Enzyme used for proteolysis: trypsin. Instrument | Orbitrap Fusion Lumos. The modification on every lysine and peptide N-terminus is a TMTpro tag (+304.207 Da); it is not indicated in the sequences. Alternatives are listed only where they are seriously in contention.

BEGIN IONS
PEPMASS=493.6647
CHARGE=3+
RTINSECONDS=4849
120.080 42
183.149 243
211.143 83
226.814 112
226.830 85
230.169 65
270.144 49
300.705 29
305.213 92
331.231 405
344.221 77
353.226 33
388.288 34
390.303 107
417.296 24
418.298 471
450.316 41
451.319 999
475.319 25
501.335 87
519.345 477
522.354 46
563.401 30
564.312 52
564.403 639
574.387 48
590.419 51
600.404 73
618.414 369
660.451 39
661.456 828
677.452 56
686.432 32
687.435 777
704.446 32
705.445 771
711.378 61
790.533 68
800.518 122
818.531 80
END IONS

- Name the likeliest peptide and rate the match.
  ITVSIPLK, 99%

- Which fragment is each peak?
  451.32 y1, 564.40 y2, 661.46 y3, 331.23 y3^2, 418.30 b1, 519.35 b2, 618.41 b3, 705.45 b4, 818.53 b5, 501.34 b2-18, 600.40 b3-18, 687.44 b4-18, 800.52 b5-18, 390.30 a1, 590.42 a3, 677.45 a4, 790.53 a5, 183.15 int. IP-28, 211.14 int. IP, 305.21 cleaved tag

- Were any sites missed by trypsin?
  The peptide contains none.

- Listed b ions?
  b1, b2, b3, b4 and b5.

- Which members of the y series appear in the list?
  y1, y2 and y3.

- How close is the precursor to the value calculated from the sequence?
  Taking 493.6649 as the calculated m/z, the error equals -0.4 ppm.